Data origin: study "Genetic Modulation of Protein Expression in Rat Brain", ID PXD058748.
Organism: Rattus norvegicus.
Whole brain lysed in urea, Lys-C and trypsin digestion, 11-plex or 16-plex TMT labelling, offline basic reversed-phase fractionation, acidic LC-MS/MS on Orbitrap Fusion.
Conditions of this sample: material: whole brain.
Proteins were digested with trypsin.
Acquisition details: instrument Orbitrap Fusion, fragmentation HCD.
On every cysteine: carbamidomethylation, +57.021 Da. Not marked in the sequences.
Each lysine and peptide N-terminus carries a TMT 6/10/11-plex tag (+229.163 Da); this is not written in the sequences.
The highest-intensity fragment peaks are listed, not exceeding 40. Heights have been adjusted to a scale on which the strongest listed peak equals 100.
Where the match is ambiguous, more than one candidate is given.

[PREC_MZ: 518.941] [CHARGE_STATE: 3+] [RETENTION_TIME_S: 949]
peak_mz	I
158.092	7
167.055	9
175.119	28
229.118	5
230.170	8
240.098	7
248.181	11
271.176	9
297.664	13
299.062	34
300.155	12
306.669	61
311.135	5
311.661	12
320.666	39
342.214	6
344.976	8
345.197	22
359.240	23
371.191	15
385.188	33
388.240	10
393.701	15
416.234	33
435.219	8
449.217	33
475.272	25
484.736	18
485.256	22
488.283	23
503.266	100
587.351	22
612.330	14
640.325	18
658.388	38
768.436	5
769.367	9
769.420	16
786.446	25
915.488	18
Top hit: DASHEQAVEAIR (very high)
Modifications: only the fixed ones
Formula: C62[13C]4H108N19[15N]O23
Matched intensity: 79%
Taxon: Rattus norvegicus
Neutral mass: 1553.801 Da
Order taken from the database: A10-I11
Ion assignments: 158.092 (y1-17), 175.119 (y1), 229.118 (internal VE), 230.170 (whole tag), 271.176 (y2-17), 300.155 (internal AVE), 311.661 (b4-18^2), 320.666 (b4^2), 342.214 (y3-17), 345.197 (b1), 359.240 (y3), 371.191 (internal AVEA), 385.188 (b5^2), 388.240 (a2), 416.234 (b2), 449.217 (b6^2), 475.272 (a3), 484.736 (b7^2), 485.256 (b3-18), 488.283 (y4), 503.266 (b3), 587.351 (y5), 612.330 (a4), 640.325 (b4), 658.388 (y6), 768.436 (y7-18), 769.367 (b5), 769.420 (y7-17), 786.446 (y7), 915.488 (y8)